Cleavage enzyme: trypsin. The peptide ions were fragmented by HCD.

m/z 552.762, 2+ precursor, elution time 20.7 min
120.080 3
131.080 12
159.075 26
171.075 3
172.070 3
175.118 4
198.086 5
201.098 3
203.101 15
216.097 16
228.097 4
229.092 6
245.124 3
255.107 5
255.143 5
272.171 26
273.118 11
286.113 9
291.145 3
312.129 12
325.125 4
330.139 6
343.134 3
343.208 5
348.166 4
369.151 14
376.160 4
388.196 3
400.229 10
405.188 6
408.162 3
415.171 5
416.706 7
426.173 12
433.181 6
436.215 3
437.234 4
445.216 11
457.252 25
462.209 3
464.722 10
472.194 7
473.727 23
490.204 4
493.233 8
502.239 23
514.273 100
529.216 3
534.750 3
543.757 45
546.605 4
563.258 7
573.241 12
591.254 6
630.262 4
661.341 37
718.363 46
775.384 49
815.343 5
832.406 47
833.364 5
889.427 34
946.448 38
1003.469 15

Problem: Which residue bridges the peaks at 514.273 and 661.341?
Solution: They sit 147.068 apart, and that matches phenylalanine (F) (residue mass 147.068).

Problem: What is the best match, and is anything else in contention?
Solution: TGGGGGGFGGGAPR
Match probability: 0.99
Other contenders: nothing close

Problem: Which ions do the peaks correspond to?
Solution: y6 at 514.273 | y9 at 775.384 | y10 at 832.406 | y8 at 718.363 | prec-H2O^2 at 543.757 | y12 at 946.448 | y7 at 661.341 | y11 at 889.427 | b2 at 159.075 | y2 at 272.171 | y5 at 457.252 | y13^2 at 502.239 | y12^2 at 473.727 | b3 at 216.097 | y13 at 1003.469 | b6-H2O at 369.151 | b8-H2O at 573.241 | b7-H2O at 426.173 | b5-H2O at 312.129 | a2 at 131.080 | b4 at 273.118 | y11^2 at 445.216 | y4 at 400.229 | a8 at 563.258 | y10^2 at 416.706 | int GGGG at 229.092 | b5 at 330.139 | b8 at 591.254 | b3-H2O at 198.086 | y2-NH3 at 255.143 | b12-H2O at 815.343 | y3 at 343.208 | b4-H2O at 255.107 | b9-H2O at 630.262 | y1 at 175.118 | a4 at 245.124 | immonium F at 120.080 | int GGG at 172.070 | y9^2 at 388.196

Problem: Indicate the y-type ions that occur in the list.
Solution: y1, y2, y3, y4, y5, y6, y7, y8, y9, y10, y11, y12 and y13.

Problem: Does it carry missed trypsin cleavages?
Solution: None.

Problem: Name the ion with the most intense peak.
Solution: The ion y6 accounts for m/z 514.273: the last 6 residues (GGGAPR), charge 1+.